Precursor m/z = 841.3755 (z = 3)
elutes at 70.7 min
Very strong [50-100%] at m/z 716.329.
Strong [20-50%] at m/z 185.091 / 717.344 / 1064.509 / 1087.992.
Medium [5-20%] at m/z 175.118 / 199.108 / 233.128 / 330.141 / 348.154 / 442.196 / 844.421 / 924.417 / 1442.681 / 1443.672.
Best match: SPYPTENYQSYQGYKPNQSDR
Match confidence: probable
Other possibilities: -
Monoisotopic mass: 2521.1146 Da; Explained intensity: 82%; Backbone bonds with an ion: 7 of 20; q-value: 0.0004; Protein match: [PSI+] induction protein 2 (PIN2, Q12057); Protein positions: 260-280; Taxon: Saccharomyces cerevisiae; Observed mass: 2521.105 Da; Residues whose order the peaks leave open: S1-P2, P4-E6, N7-Q12, G13-Y14, P16-D20
Explained peaks:
- 175.118: y1
- 185.091: b2
- 199.108: internal PT
- 330.141: b3-H2O
- 348.154: b3
- 716.329: y6
- 844.421: y7
- 924.417: y15++
- 1064.509: y9
- 1087.992: y18++

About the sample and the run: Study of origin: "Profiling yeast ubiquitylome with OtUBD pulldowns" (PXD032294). Sample: Saccharomyces cerevisiae. Sample conditions: material: whole cell lysate, affinity pulldown eluate; medium: YPD; time: mid-exponential phase. Digestion protease: trypsin. Acquired on Q Exactive.